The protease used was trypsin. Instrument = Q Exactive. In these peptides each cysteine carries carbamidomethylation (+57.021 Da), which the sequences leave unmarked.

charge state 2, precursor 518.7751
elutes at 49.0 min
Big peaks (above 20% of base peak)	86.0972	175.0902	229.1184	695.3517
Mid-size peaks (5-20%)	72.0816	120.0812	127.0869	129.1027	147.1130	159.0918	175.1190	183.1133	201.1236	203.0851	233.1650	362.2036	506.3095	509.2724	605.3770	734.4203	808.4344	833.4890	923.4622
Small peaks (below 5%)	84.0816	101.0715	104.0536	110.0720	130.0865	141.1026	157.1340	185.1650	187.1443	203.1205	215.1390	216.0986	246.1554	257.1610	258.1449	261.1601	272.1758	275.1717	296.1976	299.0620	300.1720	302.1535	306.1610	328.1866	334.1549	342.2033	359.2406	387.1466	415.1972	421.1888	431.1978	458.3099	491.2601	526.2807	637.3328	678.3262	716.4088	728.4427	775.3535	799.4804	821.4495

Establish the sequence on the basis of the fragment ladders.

A precursor at m/z 518.7751 with charge 2+ means a neutral mass of 1035.536 Da.

Start at 19.018 (water plus a proton) and follow the y series from the C-terminus:
y1 147.1130: +128.0952 = K
y2 275.1717: +128.0587 = Q
y3 362.2036: +87.0319 = S
y4 509.2724: +147.0688 = F
y5 695.3517: +186.0793 = W
y6 808.4344: +113.0827 = L/I
y7 923.4622: +115.0278 = D
From the final y ion to the whole peptide (MH+): 113.08 = L/I

b-ion series, N-terminus onward, starting at 1.007 (a proton):
b2 229.1184: +228.1111 = possibly D + L/I, or E + V, or M + P
b3 342.2033: +113.0849 = L/I

Peptide match LDIWFSQK; calc. mass 1035.539 Da. The mass differences alone cannot distinguish L from I.

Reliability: firm, 99%
Fragment annotation: [(147.11, "y1"), (275.17, "y2"), (362.20, "y3"), (509.27, "y4"), (695.35, "y5"), (808.43, "y6"), (923.46, "y7"), (229.12, "b2"), (342.20, "b3"), (129.10, "y1-H2O"), (130.09, "y1-NH3"), (257.16, "y2-H2O"), (258.14, "y2-NH3"), (491.26, "y4-H2O"), (678.33, "y5-NH3"), (201.12, "a2"), (216.10, "int SQ"), (272.18, "int IW-CO"), (300.17, "int IW"), (306.16, "int WF-CO"), (334.15, "int WF"), (415.20, "int DIW"), (421.19, "int WFS"), (84.08, "immonium K-NH3"), (86.10, "immonium L/I"), (101.07, "immonium Q"), (120.08, "immonium F"), (159.09, "immonium W")]
Another precursor seems to contribute: AMVEVFLAR (2+), giving y1 175.12, b2 203.09, y2 246.16, b3 302.15, y3 359.24, b4 431.20, y4 506.31, y5 605.38, y6 734.42, y7 833.49